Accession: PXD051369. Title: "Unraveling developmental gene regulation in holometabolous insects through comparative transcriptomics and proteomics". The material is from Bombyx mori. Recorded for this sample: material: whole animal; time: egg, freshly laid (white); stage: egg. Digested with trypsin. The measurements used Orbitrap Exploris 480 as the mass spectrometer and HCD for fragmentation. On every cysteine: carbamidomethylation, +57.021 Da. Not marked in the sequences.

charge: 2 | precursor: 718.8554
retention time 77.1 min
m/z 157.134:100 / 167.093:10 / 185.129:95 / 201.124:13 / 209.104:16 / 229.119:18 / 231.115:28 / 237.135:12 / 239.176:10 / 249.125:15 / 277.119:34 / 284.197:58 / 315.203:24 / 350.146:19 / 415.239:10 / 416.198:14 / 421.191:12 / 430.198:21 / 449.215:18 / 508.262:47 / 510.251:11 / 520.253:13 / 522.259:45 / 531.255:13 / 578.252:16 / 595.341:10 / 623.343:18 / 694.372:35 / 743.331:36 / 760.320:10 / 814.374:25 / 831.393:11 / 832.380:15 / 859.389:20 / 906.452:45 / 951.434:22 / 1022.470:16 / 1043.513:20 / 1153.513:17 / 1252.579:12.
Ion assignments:
mz,ion
531.255,y4+
743.331,y6+
814.374,y7+
951.434,y8+
1022.470,y9+
1153.513,y10+
1252.579,y11+
185.129,b2+
284.197,b3+
415.239,b4+
694.372,b7+
906.452,b9+
1043.513,b10+
522.259,b10++
277.119,y2-H2O+
157.134,a2+
201.124,int VE-CO
209.104,int AH
229.119,int VE
231.115,int VM
237.135,int HV
350.146,int PDH
449.215,int PDHV
Suggested sequence: AIVMAHAPDHVEF (0.99)
Molecular formula: C65H97N17O18S; Mass error: +3.1 ppm; Cleavage: one end was not made by the enzyme; Order not shown by the fragments: A1-I2, P8-D9, V11-F13